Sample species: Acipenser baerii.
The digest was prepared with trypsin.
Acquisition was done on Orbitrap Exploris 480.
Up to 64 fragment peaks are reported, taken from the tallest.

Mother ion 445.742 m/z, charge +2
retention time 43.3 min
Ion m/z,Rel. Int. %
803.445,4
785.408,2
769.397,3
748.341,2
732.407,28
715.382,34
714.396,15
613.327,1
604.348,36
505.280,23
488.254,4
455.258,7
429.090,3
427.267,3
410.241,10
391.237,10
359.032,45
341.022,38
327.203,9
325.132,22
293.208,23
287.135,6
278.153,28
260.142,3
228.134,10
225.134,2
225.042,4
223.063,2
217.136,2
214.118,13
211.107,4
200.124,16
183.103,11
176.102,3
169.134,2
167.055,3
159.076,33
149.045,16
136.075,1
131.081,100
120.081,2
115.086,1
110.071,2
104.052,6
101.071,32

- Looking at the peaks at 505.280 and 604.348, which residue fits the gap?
  Observed difference: 99.068. Matching residue: valine (V). Residue mass: 99.068.

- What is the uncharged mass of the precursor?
  889.469 Da, found by subtracting 1.00728 from the m/z and multiplying the difference by 2.

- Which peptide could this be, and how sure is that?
  SAQVNIMK (prob. 99%)

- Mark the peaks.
  131.081: a(2)
604.348: y(5)
715.382: y(6)-NH3
159.076: b(2)
101.071: immonium Q
278.153: y(2)
732.407: y(6)
505.280: y(4)
214.118: int. VN
228.134: int. QV
391.237: y(3)
327.203: int. VNI
455.258: int. QVNI
287.135: b(3)
104.052: immonium M
803.445: y(7)
488.254: y(4)-NH3
260.142: y(2)-H2O
613.327: b(6)

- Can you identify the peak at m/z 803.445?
  Peak at m/z 803.445, assigned y(7): the last 7 residues (AQVNIMK), charge 1+.

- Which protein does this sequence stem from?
  Guanylate cyclase (EOD39_8564, A0A662YZ26, Acipenser ruthenus), residues 2176 to 2183; the same sequence is also encoded elsewhere (other genes: 1).

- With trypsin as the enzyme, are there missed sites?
  No.